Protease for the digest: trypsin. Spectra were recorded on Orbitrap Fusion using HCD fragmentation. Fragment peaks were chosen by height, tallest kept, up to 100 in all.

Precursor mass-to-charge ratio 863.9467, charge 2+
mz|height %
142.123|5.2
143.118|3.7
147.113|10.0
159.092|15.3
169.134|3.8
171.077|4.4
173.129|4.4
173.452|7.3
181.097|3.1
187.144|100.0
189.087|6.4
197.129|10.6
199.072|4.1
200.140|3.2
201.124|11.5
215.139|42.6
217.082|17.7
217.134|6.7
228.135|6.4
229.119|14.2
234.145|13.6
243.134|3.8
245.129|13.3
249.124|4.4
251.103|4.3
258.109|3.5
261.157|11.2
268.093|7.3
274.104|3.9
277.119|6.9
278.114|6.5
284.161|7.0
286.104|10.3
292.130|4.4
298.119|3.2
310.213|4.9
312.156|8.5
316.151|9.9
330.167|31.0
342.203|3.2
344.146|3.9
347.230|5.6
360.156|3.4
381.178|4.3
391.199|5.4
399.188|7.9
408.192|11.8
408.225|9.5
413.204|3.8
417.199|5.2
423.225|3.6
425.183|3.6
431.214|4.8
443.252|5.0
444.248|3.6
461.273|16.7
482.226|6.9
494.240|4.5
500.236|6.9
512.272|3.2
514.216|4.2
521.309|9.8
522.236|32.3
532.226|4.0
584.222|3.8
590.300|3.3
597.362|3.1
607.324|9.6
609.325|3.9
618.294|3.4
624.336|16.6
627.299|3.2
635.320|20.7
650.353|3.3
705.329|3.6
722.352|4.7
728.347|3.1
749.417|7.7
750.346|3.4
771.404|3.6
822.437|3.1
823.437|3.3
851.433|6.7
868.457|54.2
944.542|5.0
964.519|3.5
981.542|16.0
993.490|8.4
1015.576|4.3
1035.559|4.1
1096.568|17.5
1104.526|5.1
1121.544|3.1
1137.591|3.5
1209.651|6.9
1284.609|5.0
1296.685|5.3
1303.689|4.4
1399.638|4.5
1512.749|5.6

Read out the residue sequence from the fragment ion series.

The precursor ion at m/z 863.9467 carries charge 2+, so its neutral mass is 1725.879 Da.

The y ions, taken from the C-terminus, build up from water plus a proton (19.018):
y1 147.113: +128.095 = K
y2 234.145: +87.032 = S
y3 347.230: +113.085 = L/I
y4 461.273: +114.043 = N
y5 624.336: +163.063 = Y
y6 771.404: +147.068 = F
y7 868.457: +97.053 = P
y8 981.542: +113.085 = L/I
y9 1096.568: +115.026 = D
y10 1209.651: +113.083 = L/I
y11 1296.685: +87.034 = S
y13 1512.749: +216.064 = possibly D + T, or E + S
Delta mass, final y ion to intact peptide (MH+): 214.14 = possibly L/I + T

Reading the b ions from the N-terminus, with a proton (1.007) as the start:
b2 215.139: +214.132 = possibly L/I + T
b3 330.167: +115.028 = D
b4 431.214: +101.047 = T

Together the steps give <214.132>DTSLDLPFYNLSK, with each open stretch written as its mass. Leu and Ile weigh the same, so both are written L.

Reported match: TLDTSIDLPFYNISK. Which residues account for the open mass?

TL accounts for the 214.132 gap (calc. 214.132).
Calculated mass 1725.883 Da; observed 1725.879 Da.

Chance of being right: 0.99
Annotation:
* 147.113 = y1
* 171.077 = internal-TS-H2O
* 173.129 = internal-SI-CO
* 187.144 = a2
* 189.087 = internal-TS
* 197.129 = b2-H2O
* 199.072 = internal-DT-H2O
* 200.140 = internal-NI-CO
* 201.124 = internal-SI
* 215.139 = b2
* 217.082 = internal-DT
* 217.134 = internal-PF-CO
* 228.135 = internal-NI
* 229.119 = internal-LD
* 234.145 = y2
* 245.129 = internal-PF
* 278.114 = internal-YN
* 312.156 = b3-H2O
* 316.151 = internal-SID
* 330.167 = b3
* 342.203 = internal-IDL
* 347.230 = y3
* 391.199 = internal-YNI
* 408.192 = internal-PFY
* 413.204 = b4-H2O
* 417.199 = internal-LDTS
* 425.183 = internal-FYN
* 431.214 = b4
* 444.248 = y4-NH3
* 461.273 = y4
* 500.236 = b5-H2O
* 522.236 = internal-PFYN
* 624.336 = y5
* 635.320 = internal-PFYNI
* 722.352 = internal-PFYNIS
* 728.347 = b7-H2O
* 771.404 = y6
* 851.433 = y7-NH3
* 868.457 = y7
* 964.519 = y8-NH3
* 981.542 = y8
* 1096.568 = y9
* 1209.651 = y10
* 1296.685 = y11
* 1512.749 = y13